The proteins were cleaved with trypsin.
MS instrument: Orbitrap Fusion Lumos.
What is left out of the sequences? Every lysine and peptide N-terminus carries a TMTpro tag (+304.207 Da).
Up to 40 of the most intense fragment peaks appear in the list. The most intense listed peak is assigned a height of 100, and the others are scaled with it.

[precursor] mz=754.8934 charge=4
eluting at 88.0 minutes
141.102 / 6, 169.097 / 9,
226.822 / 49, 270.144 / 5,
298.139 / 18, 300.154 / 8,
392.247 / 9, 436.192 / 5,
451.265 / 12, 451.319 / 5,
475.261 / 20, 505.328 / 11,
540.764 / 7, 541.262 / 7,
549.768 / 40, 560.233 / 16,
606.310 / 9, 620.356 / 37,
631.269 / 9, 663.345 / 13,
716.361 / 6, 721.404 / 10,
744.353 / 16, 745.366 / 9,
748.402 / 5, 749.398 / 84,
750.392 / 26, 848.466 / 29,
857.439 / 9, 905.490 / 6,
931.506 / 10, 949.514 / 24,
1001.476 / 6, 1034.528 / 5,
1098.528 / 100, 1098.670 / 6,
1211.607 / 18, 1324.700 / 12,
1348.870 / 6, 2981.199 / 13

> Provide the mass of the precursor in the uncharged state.
3015.544 Da, where the mass equals 4 times (m/z − 1.00728).

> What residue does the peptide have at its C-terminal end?
Arginine, i.e. R.

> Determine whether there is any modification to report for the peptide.
No modifications to list.

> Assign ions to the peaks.
141.102 is internal PA-28; 169.097 is internal PA; 270.144 is internal TPA; 298.139 is internal PAE; 300.154 is internal DAL; 392.247 is b1; 436.192 is internal PGGHS; 451.265 is y3; 505.328 is b2; 540.764 is y10-18(2+); 541.262 is y10-18(2+) iso1; 549.768 is y10(2+); 560.233 is internal PAEFD; 606.310 is y11(2+); 620.356 is b3; 631.269 is internal PAEFDA; 663.345 is y5; 721.404 is a4; 749.398 is b4; 848.466 is b5; 931.506 is b6-18; 949.514 is b6; 1001.476 is y9; 1034.528 is y19(2+); 1098.528 is y10; 1211.607 is y11; 1324.700 is y12

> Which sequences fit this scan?
SIDEVTPAEFDALLLPGGHSPDYLR (99%)

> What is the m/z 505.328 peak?
m/z 505.328 is identified as b2, representing the first 2 residues (SI), charge 1+.

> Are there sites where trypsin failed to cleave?
No missed cleavages.

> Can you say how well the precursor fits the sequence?
The calculated m/z comes out at 754.8951, for an error of -2.3 ppm.